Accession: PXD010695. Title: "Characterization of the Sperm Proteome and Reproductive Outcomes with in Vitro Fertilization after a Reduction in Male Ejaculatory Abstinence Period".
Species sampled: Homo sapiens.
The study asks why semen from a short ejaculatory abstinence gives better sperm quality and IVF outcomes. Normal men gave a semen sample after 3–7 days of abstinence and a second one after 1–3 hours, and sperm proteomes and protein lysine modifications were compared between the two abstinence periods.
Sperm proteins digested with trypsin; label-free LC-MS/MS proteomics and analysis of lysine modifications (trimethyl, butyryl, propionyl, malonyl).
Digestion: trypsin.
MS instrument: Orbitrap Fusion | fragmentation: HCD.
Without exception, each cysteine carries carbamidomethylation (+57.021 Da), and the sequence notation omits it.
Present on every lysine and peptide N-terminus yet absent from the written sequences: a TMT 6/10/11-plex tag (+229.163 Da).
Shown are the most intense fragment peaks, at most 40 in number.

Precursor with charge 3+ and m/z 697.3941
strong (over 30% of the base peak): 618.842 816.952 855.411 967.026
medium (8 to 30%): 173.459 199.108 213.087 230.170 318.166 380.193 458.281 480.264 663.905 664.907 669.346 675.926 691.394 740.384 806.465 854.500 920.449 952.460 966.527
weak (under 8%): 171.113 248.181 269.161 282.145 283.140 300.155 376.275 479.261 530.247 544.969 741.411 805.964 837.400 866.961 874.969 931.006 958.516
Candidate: LDHKFDLMYAK with a sodium ion in place of a proton (+21.982 Da) (unlocalised)
P(correct): 40%
What each peak is:
m/z 230.170: cleaved tag
m/z 376.275: y1
m/z 458.281: b2
m/z 544.969: y9(3+)
m/z 618.842: b6(2+)
m/z 691.394: precursor-H2O(3+)
m/z 741.411: y4
m/z 816.952: y9(2+)
m/z 854.500: y5